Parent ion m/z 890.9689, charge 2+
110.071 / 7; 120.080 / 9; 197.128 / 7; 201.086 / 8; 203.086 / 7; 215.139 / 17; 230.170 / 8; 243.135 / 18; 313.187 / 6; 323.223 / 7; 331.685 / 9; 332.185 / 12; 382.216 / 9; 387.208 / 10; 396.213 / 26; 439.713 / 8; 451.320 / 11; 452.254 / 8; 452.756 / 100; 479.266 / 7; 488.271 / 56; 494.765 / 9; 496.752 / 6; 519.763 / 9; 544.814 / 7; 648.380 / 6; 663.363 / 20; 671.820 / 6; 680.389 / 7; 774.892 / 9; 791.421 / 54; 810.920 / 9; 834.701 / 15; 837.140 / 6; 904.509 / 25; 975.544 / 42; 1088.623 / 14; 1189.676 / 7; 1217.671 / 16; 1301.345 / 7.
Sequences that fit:
1. (+304.21)-TQEQLALEMAELT: 99%
Modified residues: a TMTpro tag on the N-terminus | Molecular formula: C70[13C]7H130N16[15N]2O27S | From protein: Moesin (MSN, P26038) | Location: 413-425 | Observed mass: 1779.923 Da | Peptide ends: one end was not made by the enzyme | Residues the ladder does not order: T1-E3, M9-T13
Peak labels:
663.363,b3
791.421,b4
904.509,b5
975.544,b6
1088.623,b7
1217.671,b8
215.139,y2-18
1189.676,a8
313.187,int(QLA)

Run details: Biological source: Homo sapiens. Recorded for this sample: run type: fraction series; material: spinal cord tissue; extract: high-pH reversed-phase peptide fraction; fraction: 49. Digest: trypsin. Fragmentation was carried out by HCD, with Orbitrap Astral as the instrument.